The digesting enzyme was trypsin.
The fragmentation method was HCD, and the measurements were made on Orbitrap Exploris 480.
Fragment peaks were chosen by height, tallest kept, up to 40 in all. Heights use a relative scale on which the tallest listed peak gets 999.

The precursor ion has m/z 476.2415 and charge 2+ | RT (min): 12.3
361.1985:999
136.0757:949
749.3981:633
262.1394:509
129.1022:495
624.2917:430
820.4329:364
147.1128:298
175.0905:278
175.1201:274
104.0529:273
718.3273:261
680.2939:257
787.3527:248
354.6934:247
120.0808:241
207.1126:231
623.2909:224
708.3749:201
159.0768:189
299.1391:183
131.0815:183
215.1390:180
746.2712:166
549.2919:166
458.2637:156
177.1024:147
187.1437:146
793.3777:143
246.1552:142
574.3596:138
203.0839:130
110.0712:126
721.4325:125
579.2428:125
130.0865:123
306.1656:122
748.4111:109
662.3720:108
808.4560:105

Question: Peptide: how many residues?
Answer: 8 residues in total.

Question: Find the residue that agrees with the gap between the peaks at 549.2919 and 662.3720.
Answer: With a residue mass of 113.0841, leucine or isoleucine (L/I) matches the gap of 113.0801.

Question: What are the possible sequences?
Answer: MASIDRMK
Confidence in the match: confident, 99%

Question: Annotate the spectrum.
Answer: 104.0529 is immonium M; 129.1022 is y1-H2O; 130.0865 is y1-NH3; 147.1128 is y1; 175.0905 is a2; 203.0839 is b2; 549.2919 is y4; 662.3720 is y5; 749.3981 is y6; 787.3527 is b7-H2O; 820.4329 is y7

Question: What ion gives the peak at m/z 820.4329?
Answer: mz=820.4329; ion=y7; description=the last 7 residues (ASIDRMK), charge 1+